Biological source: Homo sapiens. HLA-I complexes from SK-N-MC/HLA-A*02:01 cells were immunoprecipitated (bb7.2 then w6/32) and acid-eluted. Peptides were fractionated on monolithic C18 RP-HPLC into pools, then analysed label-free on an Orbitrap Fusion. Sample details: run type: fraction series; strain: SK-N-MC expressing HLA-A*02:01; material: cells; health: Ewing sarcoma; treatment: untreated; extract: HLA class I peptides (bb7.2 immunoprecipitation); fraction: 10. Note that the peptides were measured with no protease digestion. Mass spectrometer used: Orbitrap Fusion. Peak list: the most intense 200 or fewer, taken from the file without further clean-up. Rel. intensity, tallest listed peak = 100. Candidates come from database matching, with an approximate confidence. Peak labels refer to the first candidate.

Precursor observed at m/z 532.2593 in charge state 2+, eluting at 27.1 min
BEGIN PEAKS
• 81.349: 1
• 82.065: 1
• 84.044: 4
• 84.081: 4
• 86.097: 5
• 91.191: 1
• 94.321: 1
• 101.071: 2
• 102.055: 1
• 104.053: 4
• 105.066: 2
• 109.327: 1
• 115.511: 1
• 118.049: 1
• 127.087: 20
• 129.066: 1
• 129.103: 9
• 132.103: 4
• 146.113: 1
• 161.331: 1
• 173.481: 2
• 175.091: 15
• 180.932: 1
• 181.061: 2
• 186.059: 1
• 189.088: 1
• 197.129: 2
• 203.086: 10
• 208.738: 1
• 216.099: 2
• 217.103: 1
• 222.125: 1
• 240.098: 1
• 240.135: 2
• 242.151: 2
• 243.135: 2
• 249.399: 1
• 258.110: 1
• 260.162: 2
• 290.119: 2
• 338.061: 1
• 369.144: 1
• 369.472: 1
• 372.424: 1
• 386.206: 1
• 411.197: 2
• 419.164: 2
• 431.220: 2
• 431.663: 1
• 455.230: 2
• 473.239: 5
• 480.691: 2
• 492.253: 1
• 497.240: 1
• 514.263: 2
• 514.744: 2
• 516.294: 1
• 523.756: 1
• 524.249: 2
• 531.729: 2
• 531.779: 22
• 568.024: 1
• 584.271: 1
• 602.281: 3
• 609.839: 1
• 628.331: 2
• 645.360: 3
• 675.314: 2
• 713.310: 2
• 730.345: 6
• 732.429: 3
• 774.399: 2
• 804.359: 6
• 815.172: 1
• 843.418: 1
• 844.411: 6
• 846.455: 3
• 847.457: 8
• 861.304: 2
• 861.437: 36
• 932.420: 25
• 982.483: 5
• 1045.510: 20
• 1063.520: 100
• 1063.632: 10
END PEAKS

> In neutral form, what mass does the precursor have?
First m/z − 1.00728, then × 2: 1062.504 Da.

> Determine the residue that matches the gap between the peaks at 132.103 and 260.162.
That is a gap of 128.059, so it matches glutamine (Q) (residue mass 128.059).

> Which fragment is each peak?
imm E-H2O	84.044
imm K-NH3	84.081
imm L/I	86.097
imm Q	101.071
imm E	102.055
imm M	104.053
y1	132.103
a2	175.091
b2	203.086
y2-H2O	242.151
y2-NH3	243.135
y2	260.162
b3	290.119
int. EKQ	386.206
b4	419.164
y7^2+	431.220
int. SEKQ	473.239
int. KQEQ	514.263
y5-NH3	628.331
y5	645.360
b6	675.314
y6	774.399
b7	804.359
y7-H2O	843.418
y7-NH3	844.411
y7	861.437
b8	932.420
precursor	1063.520

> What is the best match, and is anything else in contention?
{"AMSEKQEQL": "very high"}

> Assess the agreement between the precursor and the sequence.
With a calculated m/z of 532.2581, the error comes to +2.3 ppm.

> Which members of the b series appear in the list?
b2, b3, b4, b6, b7 and b8.